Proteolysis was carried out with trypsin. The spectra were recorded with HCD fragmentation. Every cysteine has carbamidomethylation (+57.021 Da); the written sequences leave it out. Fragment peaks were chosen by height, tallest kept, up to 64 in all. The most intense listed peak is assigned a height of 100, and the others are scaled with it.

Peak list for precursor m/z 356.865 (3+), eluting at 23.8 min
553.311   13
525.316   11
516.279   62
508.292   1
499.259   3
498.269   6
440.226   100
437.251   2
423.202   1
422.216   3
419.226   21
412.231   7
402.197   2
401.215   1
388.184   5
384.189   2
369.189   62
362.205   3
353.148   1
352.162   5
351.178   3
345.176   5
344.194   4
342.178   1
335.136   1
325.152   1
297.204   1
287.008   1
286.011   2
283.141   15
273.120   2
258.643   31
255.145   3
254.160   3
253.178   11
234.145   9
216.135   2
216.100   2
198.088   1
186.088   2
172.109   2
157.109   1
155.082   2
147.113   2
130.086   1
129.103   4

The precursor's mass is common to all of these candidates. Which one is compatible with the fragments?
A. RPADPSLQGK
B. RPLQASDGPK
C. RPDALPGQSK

Choose C, RPDALPGQSK. Matching the b and y ions to the spectrum gives 3 for A, 2 for B and 10 for C.

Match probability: 99%
Peaks accounted for:
  129.10 y(1)-H2O
  130.09 y(1)-NH3
  147.11 y(1)
  155.08 internal-PG
  186.09 internal-GQ
  198.09 internal-QS-H2O
  216.10 internal-QS
  216.14 y(2)-H2O
  234.15 y(2)
  254.16 b(2)
  258.64 y(5)(2+)
  273.12 internal-GQS
  283.14 internal-PGQ
  344.19 y(3)-H2O
  345.18 y(3)-NH3
  351.18 b(3)-H2O
  352.16 b(3)-NH3
  362.21 y(3)
  369.19 b(3)
  401.22 y(4)-H2O
  402.20 y(4)-NH3
  412.23 a(4)
  419.23 y(4)
  422.22 b(4)-H2O
  423.20 b(4)-NH3
  440.23 b(4)
  498.27 y(5)-H2O
  516.28 y(5)
  525.32 a(5)
  553.31 b(5)